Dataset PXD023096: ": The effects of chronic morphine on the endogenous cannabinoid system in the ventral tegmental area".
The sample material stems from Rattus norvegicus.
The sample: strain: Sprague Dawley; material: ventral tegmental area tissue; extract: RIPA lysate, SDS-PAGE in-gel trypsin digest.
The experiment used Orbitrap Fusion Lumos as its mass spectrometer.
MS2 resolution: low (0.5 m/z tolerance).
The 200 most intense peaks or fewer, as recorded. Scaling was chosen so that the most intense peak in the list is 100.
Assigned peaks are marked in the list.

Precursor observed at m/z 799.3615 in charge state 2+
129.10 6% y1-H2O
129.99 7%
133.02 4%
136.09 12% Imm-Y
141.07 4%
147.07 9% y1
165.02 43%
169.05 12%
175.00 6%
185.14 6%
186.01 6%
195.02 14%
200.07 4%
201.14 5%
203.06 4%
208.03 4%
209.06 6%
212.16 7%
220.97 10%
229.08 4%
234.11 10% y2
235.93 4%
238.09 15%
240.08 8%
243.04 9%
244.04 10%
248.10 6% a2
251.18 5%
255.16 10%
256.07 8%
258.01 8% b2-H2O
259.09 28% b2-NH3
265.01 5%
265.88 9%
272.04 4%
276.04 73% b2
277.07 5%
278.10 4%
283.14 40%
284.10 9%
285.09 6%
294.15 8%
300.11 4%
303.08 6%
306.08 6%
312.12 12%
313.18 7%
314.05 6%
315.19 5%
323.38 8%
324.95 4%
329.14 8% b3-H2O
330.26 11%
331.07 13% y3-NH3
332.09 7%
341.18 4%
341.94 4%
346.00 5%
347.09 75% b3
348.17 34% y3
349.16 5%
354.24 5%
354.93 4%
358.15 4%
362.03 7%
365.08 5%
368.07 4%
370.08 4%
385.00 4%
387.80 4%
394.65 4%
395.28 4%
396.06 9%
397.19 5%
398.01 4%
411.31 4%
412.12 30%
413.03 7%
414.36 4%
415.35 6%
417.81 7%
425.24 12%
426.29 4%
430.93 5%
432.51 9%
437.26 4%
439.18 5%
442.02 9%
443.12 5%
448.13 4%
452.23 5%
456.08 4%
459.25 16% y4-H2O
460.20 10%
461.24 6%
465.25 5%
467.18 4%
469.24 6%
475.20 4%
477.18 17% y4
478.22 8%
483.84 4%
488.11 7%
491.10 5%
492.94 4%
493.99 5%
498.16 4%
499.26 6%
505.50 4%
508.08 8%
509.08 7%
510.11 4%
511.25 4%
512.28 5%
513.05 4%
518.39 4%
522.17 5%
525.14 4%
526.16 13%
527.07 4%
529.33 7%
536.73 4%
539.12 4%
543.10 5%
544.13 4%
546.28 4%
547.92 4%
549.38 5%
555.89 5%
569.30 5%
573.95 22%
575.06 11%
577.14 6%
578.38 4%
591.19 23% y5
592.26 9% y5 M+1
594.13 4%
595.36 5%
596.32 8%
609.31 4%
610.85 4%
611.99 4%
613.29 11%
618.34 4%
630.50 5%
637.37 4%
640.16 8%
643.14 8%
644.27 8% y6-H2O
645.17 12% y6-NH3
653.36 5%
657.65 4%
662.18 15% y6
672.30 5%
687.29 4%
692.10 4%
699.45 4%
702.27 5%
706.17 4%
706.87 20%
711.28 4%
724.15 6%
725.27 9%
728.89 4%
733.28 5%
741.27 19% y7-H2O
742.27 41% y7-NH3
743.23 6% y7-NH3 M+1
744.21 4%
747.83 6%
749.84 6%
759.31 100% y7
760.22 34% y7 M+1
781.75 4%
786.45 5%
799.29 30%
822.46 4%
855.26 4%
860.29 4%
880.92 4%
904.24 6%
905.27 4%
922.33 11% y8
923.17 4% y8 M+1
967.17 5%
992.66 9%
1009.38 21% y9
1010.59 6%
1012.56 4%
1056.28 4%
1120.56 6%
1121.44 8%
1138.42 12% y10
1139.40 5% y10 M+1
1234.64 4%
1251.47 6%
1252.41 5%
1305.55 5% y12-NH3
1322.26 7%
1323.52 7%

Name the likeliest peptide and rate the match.
  M(+15.99)QALESYPANENSK 99%